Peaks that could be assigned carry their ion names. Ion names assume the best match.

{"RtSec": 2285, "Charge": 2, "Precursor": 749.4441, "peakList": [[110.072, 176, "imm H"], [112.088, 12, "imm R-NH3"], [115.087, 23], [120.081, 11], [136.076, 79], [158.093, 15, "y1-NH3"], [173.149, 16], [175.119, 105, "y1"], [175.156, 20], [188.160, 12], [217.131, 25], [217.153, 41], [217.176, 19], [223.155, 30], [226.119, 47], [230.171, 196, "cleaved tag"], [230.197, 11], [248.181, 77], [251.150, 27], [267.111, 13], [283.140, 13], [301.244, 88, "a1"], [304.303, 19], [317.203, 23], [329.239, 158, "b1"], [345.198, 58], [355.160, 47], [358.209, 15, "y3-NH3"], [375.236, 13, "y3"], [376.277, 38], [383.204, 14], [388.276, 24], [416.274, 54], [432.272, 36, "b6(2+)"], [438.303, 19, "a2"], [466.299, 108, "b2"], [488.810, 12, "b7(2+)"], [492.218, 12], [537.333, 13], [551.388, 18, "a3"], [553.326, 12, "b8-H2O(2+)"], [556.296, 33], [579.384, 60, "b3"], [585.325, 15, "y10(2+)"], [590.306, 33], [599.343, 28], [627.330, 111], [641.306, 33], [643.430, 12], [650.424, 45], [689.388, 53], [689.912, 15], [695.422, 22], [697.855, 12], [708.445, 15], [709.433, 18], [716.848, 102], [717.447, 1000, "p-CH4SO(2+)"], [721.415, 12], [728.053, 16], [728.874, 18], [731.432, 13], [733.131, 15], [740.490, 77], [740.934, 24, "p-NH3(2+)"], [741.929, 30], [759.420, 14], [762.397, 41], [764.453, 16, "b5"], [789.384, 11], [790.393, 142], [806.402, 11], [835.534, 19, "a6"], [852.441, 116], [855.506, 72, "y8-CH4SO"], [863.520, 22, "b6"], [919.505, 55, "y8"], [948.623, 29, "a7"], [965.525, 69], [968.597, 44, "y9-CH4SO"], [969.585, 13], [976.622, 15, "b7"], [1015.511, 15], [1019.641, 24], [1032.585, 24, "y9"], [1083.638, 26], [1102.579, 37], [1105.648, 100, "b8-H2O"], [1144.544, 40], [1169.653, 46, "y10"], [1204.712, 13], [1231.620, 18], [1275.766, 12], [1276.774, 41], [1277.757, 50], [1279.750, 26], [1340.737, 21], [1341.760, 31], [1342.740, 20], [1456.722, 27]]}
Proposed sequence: (+229.16)-VHIGQVIM(+15.99)SIR (favoured, 80%); (+229.16)-VHLGQVIM(+15.99)SIR (outside chance, 20%)
Neutral mass: 1496.874 Da

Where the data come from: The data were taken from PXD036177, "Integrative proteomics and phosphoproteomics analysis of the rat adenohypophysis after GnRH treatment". The sample under study is from Rattus norvegicus. Conditions of this sample: material: adenohypophysis; multiplexed conditions: negative control and GnRH (gonadorelin) treated. The peptides result from digestion with trypsin. Mass spectrometer Q Exactive HF, fragmentation HCD.